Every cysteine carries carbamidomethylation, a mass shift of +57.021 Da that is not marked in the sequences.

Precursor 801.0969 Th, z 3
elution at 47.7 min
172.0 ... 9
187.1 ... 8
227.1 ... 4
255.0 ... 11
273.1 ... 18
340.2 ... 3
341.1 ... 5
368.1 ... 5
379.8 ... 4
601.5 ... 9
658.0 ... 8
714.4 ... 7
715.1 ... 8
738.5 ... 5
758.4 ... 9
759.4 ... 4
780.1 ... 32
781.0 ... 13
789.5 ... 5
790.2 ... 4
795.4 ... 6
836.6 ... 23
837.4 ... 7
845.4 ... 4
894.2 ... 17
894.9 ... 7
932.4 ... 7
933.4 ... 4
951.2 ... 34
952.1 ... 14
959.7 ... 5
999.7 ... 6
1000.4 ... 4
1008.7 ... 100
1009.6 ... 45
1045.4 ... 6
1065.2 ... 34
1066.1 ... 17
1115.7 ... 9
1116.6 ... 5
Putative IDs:
1) ADVSQEVEEVLAESRVQRSIR selected as M+1, probability 50%
Precursor neutral mass: 2400.269 Da (M+1 peak)
Interpreted peaks:
172.0 ... 9 none
187.1 ... 8 b2
227.1 ... 4 none
255.0 ... 11 none
273.1 ... 18 none
340.2 ... 3 none
341.1 ... 5 none
368.1 ... 5 none
379.8 ... 4 y6(2+)
601.5 ... 9 y10(2+)
658.0 ... 8 y11(2+)
714.4 ... 7 none
715.1 ... 8 none
738.5 ... 5 none
758.4 ... 9 y6
759.4 ... 4 y6 isotope
780.1 ... 32 none
781.0 ... 13 none
789.5 ... 5 none
790.2 ... 4 none
795.4 ... 6 none
836.6 ... 23 y14(2+)
837.4 ... 7 none
845.4 ... 4 none
894.2 ... 17 none
894.9 ... 7 none
932.4 ... 7 none
933.4 ... 4 none
951.2 ... 34 none
952.1 ... 14 none
959.7 ... 5 none
999.7 ... 6 none
1000.4 ... 4 none
1008.7 ... 100 none
1009.6 ... 45 none
1045.4 ... 6 none
1065.2 ... 34 none
1066.1 ... 17 none
1115.7 ... 9 none
1116.6 ... 5 none

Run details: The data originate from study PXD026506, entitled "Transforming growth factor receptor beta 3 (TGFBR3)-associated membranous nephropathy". Sample from Homo sapiens. Conditions of this sample: extract: protein G immunoprecipitation of immune complexes. Proteolysis was carried out with trypsin. The instrument was Orbitrap Fusion Lumos. Fragment masses are of low resolution, good to about 0.5 m/z.